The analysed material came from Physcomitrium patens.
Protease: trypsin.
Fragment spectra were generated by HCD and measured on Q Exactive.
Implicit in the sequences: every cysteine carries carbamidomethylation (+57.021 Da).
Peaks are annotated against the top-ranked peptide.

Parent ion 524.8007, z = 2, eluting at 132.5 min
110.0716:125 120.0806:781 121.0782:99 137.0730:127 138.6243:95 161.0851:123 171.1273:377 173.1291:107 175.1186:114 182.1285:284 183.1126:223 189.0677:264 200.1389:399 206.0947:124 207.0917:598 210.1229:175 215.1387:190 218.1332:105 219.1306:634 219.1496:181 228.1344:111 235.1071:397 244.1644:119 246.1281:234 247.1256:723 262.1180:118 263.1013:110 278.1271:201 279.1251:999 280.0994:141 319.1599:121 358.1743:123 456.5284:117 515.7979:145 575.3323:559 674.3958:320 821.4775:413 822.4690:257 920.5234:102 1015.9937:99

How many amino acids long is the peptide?
A total of 9 residues.

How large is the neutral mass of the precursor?
1047.587 Da, the result of (m/z minus 1.00728) times 2.

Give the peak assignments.
120.08 -> Imm-F; 175.12 -> y(1); 200.14 -> a(2); 210.12 -> b(2)-H2O; 228.13 -> b(2); 358.17 -> b(3)-NH3; 515.80 -> precursor-H2O^2+; 575.33 -> y(5); 674.40 -> y(6); 821.48 -> y(7); 920.52 -> y(8)

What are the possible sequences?
QVFVGPFVR - 99%

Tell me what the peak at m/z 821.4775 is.
m/z 821.4775 is due to y(7), that is, the last 7 residues (FVGPFVR), charge 1+.